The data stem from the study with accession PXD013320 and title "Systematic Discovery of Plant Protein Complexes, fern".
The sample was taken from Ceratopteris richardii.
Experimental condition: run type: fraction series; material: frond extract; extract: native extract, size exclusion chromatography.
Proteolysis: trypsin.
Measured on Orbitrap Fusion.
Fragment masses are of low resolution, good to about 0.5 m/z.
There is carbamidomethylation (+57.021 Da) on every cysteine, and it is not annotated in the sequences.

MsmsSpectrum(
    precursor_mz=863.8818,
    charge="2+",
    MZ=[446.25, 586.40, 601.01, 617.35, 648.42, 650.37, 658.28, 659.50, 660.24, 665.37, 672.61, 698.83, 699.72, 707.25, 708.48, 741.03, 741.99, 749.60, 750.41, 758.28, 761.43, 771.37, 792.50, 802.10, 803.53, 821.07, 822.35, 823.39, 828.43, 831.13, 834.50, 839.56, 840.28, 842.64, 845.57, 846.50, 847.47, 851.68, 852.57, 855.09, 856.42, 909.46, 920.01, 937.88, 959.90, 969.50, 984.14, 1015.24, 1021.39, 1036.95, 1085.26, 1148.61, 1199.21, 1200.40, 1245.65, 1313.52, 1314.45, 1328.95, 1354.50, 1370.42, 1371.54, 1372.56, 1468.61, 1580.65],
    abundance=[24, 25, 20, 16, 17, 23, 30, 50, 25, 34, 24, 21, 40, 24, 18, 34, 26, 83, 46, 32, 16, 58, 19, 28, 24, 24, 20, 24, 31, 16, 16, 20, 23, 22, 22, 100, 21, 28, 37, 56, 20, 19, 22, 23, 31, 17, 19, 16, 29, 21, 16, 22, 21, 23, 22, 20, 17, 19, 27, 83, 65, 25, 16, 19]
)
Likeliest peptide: DLQGNDDFDNFADIK (0.99)
Elemental formula: C74H107N19O29; Precursor mass error: +0.5 ppm; Matched intensity: 21%; Backbone bonds with an ion: 7 of 14; Protein match: Lipoxygenase (KP509_04G079300, A0A8T2UUN2); Residues: 295-309; Measured neutral mass: 1725.749 Da
Fragment assignments:
446.25 → y4
707.25 → y6
822.35 → y7
969.50 → y8
1313.52 → y11
1370.42 → y12
758.28 → b7
1580.65 → b14
855.09 → prec-H2O²⁺
1314.45 → y11 M+1
1371.54 → y12 M+1